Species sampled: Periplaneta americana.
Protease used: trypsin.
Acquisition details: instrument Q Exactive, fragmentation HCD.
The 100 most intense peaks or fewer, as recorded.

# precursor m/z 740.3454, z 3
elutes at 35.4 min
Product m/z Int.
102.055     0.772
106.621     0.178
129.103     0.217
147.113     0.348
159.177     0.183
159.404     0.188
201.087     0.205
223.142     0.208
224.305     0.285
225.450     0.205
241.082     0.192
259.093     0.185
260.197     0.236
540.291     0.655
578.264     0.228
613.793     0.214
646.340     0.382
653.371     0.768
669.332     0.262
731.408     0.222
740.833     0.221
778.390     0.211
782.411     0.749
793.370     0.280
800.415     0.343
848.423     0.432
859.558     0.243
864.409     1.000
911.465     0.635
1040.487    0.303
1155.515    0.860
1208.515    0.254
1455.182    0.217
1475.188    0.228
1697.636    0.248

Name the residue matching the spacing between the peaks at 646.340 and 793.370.
The gap amounts to 147.030; the matching residue is methionine (M) with oxidation at residue mass 147.035.

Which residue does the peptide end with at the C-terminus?
Lysine (K)

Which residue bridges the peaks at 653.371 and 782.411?
The spacing comes out at 129.040. That corresponds to glutamate (E), residue mass 129.043.

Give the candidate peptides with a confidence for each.
IAAHFLEEEDAEAM(ox)QEELK (prob. 0.99)

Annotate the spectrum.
[(102.055, "E immonium"), (129.103, "y1-H2O"), (147.113, "y1"), (201.087, "internal-AE"), (241.082, "internal-EE-H2O"), (259.093, "internal-EE"), (260.197, "y2"), (540.291, "b5"), (578.264, "b10 2+"), (613.793, "b11 2+"), (646.340, "y5"), (653.371, "b6"), (782.411, "b7"), (793.370, "y6"), (800.415, "y7-CH4SO"), (864.409, "y7"), (911.465, "b8"), (1040.487, "b9"), (1155.515, "b10")]

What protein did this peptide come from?
Putative Per a 6 isoallergen (A0A2P0XIY8), residues 70 to 88 (shared; other genes: 1).

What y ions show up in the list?
y1, y2, y5, y6 and y7.

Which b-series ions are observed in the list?
b5, b6, b7, b8, b9, b10 and b11.

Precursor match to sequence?
The expected m/z is 740.3439, making the error +2.0 ppm.